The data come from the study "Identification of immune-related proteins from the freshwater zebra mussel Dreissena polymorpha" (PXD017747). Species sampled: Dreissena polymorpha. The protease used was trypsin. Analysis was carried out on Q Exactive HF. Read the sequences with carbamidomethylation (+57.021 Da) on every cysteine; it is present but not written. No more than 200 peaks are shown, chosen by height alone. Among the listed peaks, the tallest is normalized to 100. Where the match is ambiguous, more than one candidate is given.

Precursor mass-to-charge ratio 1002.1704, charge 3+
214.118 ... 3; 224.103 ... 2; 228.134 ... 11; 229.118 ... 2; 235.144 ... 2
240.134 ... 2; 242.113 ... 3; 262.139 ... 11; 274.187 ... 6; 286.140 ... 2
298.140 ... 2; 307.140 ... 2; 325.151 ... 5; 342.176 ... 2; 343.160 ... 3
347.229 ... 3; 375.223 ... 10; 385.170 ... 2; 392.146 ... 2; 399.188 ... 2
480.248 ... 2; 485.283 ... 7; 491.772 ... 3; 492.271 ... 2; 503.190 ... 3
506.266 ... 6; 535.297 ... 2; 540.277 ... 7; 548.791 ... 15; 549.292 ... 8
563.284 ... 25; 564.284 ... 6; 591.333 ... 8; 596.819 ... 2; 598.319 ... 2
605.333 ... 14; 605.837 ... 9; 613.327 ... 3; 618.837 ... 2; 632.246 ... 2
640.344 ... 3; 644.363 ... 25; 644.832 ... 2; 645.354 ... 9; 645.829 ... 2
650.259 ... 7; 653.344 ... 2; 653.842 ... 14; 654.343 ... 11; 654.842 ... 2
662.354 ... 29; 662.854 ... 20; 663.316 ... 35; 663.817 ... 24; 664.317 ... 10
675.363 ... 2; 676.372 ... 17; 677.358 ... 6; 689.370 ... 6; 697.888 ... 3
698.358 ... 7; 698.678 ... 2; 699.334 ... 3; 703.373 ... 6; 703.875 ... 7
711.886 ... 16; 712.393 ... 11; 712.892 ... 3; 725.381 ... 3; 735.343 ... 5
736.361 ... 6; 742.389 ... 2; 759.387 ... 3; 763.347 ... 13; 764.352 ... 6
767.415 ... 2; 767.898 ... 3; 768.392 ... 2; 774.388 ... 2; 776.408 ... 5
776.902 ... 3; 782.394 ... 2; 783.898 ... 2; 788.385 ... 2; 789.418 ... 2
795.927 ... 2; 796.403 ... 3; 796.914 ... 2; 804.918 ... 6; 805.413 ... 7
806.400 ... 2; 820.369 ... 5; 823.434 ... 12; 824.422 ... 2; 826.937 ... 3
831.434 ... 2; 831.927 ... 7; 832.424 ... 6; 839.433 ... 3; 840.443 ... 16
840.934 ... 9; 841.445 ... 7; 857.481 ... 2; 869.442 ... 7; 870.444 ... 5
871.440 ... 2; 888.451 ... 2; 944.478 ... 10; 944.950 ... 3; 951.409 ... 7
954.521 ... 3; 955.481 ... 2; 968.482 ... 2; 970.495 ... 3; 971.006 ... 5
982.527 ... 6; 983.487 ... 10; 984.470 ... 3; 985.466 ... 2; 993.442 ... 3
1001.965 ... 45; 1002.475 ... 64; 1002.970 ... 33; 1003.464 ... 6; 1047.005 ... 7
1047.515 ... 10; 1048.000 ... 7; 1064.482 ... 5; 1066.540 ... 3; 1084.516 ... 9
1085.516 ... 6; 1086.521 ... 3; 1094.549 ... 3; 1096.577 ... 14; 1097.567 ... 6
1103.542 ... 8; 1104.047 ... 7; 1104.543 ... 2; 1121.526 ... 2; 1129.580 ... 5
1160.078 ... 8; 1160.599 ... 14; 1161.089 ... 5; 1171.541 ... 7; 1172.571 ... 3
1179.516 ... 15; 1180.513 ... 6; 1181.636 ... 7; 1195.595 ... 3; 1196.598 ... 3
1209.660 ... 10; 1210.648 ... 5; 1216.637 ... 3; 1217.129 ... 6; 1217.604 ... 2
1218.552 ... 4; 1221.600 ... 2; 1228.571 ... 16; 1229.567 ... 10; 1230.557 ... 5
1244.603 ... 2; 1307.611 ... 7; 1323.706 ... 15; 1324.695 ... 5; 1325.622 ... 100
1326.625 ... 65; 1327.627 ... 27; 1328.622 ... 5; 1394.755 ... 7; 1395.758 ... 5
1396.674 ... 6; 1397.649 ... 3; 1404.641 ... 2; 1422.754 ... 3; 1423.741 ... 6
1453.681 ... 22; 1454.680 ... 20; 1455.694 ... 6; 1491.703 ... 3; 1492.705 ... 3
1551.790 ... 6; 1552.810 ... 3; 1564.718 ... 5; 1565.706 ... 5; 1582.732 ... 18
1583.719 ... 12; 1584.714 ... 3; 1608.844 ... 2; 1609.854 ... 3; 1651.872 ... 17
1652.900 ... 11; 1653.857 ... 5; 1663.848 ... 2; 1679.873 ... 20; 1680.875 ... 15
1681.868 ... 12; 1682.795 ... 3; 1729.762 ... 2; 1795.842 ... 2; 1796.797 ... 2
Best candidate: KEARPGTELNLNVEGAPGSTCFIGMLDK (almost certain)
Monoisotopic mass: 3003.4794 Da | Explained intensity: 60% | Cleavages seen: 20 of 27 | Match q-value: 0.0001 | Measured neutral mass: 3003.489 Da | Order taken from the database: K1-R4, P5-E8, D27-K28
Assigned peaks:
mz,ion
214.118,NV internal
224.103,PGS-H2O internal
228.134,LN internal
229.118,VE internal
240.134,b2-H2O+
242.113,PGS internal
262.139,y2+
286.140,VEG internal
325.151,NVE-H2O internal
342.176,NLN internal
343.160,NVE internal
375.223,y3+
385.170,PGTE internal
485.283,b4+
491.772,b9++
492.271,b9++ isotope
503.190,PGSTC internal
506.266,y4+
540.277,b10-NH3++
548.791,b10++
549.292,b10++ isotope
563.284,y5+
564.284,y5+ isotope
596.819,b11-NH3++
605.333,b11++
605.837,b11++ isotope
650.259,PGSTCF internal
653.344,b12-H2O++
653.842,b12-NH3++
654.343,b12-NH3++ isotope
654.842,b12-NH3++ 2nd isotope
662.354,b12++
662.854,b12++ isotope
663.316,y12++
663.817,y12++ isotope
664.317,y12++ 2nd isotope
676.372,y6+
703.373,b13-NH3++
703.875,b13-NH3++ isotope
711.886,b13++
712.393,b13++ isotope
712.892,b13++ 2nd isotope
767.415,b14-H2O++
767.898,b14-NH3++
776.408,b14++
795.927,b15-H2O++
796.403,b15-NH3++
804.918,b15++
805.413,y7-H2O+
806.400,y7-NH3+
823.434,y7+
831.434,b16-H2O++
831.927,b16-NH3++
832.424,b16-NH3++ isotope
840.443,b16++
869.442,b8+
870.444,b8+ isotope
871.440,b8+ 2nd isotope
982.527,b9+
983.487,y8+
1084.516,y9+
1085.516,y9+ isotope
1086.521,y9+ 2nd isotope
1096.577,b10+
1171.541,y10+
1209.660,b11+
1221.600,b23++
1228.571,y11+
1229.567,y11+ isotope
1307.611,y12-H2O+
1323.706,b12+
1325.622,y12+
1326.625,y12+ isotope
1327.627,y12+ 2nd isotope
1328.622,y12+ 3rd isotope
1396.674,y13+
1422.754,b13+
1453.681,y14+
1454.680,y14+ isotope
1455.694,y14+ 2nd isotope
1551.790,b14+
1564.718,y15-H2O+
1582.732,y15+
1608.844,b15+
1609.854,b15+ isotope
1651.872,a16+
1679.873,b16+
1680.875,b16+ isotope
1681.868,b16+ 2nd isotope
1795.842,y17+